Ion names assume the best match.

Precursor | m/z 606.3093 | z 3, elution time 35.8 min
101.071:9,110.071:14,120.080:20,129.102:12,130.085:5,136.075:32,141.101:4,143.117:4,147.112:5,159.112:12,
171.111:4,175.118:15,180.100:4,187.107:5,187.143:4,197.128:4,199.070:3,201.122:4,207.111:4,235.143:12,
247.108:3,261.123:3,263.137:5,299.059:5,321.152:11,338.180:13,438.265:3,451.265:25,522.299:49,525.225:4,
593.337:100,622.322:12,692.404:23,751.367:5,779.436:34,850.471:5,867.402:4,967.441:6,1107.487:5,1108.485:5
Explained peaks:
593.337,y5
522.299,y4
779.436,y7
136.075,Imm-Y
451.265,y3
692.404,y6
175.118,y1
338.180,y2
235.143,a2
159.112,SV-CO internal
622.322,b5
321.152,y2-NH3
967.441,b8
1108.485,b10-H2O iso1
850.471,y8
751.367,b6
1107.487,b10-H2O
263.137,b2
187.107,SV internal
143.117,VA-CO internal
171.111,VA internal
261.123,LM(+15.99) internal
247.108,M(+15.99)V internal
Putative peptide: YVLM(+15.99)VEDTASVAALYR
Confidence: firm
Also possible: none found
Modified residues: oxidation on M4 | Elemental formula: C81H129N19O26S | Calculated mass: 1815.9077 Da | Precursor error: -0.9 ppm | Matched intensity: 79% | Bonds covered: 11 of 15 | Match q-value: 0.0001 | From protein: Regulatory protein LuxO (luxO, A0A0H5VZM1) | Residues: 12-27 | Taxon: Vibrio cholerae | Precursor neutral mass: 1815.906 Da | Order not fixed by the main ion series: Y1-V2, L3-V5, D7-T8

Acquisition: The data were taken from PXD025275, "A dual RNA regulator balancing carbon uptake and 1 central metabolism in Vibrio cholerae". The sample originates from Vibrio cholerae O1 biovar El Tor str. N16961. Conditions of this sample: material: cell lysate immunoprecipitate; genotype: wild type with SPA-tagged vcdP over-expression plasmid; treatment: anti-FLAG pull-down; medium: LB; time: mid-log phase. Protein cleavage by trypsin. Setup: Q Exactive Plus, HCD.